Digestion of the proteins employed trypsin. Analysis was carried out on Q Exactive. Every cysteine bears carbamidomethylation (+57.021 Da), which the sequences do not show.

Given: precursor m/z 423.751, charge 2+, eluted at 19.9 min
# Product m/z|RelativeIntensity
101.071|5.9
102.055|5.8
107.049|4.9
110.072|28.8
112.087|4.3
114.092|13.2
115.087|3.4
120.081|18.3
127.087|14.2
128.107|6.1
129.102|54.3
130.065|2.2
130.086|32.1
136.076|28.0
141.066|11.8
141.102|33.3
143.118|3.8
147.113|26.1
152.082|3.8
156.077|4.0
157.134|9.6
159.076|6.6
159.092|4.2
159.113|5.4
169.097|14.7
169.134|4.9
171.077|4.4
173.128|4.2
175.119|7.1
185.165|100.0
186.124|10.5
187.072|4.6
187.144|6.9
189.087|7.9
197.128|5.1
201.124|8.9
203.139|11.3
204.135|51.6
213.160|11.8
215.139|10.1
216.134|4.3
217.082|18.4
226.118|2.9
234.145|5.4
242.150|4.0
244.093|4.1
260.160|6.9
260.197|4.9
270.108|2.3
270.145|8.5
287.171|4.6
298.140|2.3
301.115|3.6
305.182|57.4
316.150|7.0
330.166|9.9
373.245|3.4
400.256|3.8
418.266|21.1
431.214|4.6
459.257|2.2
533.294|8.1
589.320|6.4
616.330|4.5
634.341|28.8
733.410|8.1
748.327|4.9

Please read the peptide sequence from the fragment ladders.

Precursor m/z 423.751 at 2+ works out to 845.487 Da neutral mass.

Reading from the C-terminal end, the y series starts at water plus a proton (19.018):
y1 147.113: +128.095 = K
y2 234.145: +87.032 = S
y3 305.182: +71.037 = A
y5 533.294: +228.112 = a mass that would fit D + L/I, or E + V, or M + P
y6 634.341: +101.047 = T
y7 733.410: +99.069 = V
Delta mass, final y ion to intact peptide (MH+): 113.08 = L/I

These singly charged ions give only part of the sequence: LVT<gap 228.112>ASK. Each L may be isoleucine.

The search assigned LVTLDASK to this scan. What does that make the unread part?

Gap 228.112 -> LD (228.111)
Calculated mass 845.486 Da; observed 845.487 Da.

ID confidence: probable
Other candidates: LVTDLASK - unlikely
Peak identities, taking the likeliest candidate:
y1 147.113
y2 234.145
y3 305.182
y5 533.294
y6 634.341
y7 733.410
b2 213.160
y1-H2O 129.102
y1-NH3 130.086
y2-H2O 216.134
y3-H2O 287.171
y6-H2O 616.330
a2 185.165
internal TLD 330.166